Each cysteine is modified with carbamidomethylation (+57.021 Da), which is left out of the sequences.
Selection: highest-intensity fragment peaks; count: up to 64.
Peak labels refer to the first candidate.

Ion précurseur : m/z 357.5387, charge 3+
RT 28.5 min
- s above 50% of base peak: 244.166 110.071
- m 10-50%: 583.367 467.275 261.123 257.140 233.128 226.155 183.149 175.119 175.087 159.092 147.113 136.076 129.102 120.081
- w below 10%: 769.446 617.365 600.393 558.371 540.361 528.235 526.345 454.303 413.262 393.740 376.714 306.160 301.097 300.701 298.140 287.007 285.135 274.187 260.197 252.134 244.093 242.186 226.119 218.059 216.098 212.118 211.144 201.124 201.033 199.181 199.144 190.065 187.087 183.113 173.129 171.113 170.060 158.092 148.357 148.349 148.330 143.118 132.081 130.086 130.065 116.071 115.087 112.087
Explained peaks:
175.119  y1
274.187  y2
600.393  y5
300.701  y5^2
393.740  y6^2
467.275  y7^2
285.135  b2
528.235  b4
158.092  y1-17
413.262  y3-17
526.345  y4-17
583.367  y5-17
769.446  y6-17
257.140  a2
143.118  internal GL-28
171.113  internal GL
110.071  Imm-H
112.087  Imm-R-17
120.081  Imm-F
159.092  Imm-W
ID: HFWGLRVR
ID confidence: confident
Next best: -
Elemental formula: C51H75N17O9
Calculated monoisotopic mass: 1069.5934 Da
Precursor mass error: +0.8 ppm
Intensity explained: 43%
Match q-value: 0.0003
Taxon: Homo sapiens
Observed mass: 1069.594 Da
Residues whose order the peaks leave open: L5-R6

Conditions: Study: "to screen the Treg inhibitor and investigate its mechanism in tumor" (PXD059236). This one is from Homo sapiens. Experimental condition: strain: HEK293T expressing RUNX1-Clu-Myc; genotype: overexpression of RUNX1-Clu-Myc; treatment: MG132 then Lanatoside C; dose: MG132 5 µM; time: MG132 1 h, then Lanatoside C 6 h. Peptides were generated by digestion with trypsin. Fragmentation: HCD; instrument: Orbitrap Fusion Lumos.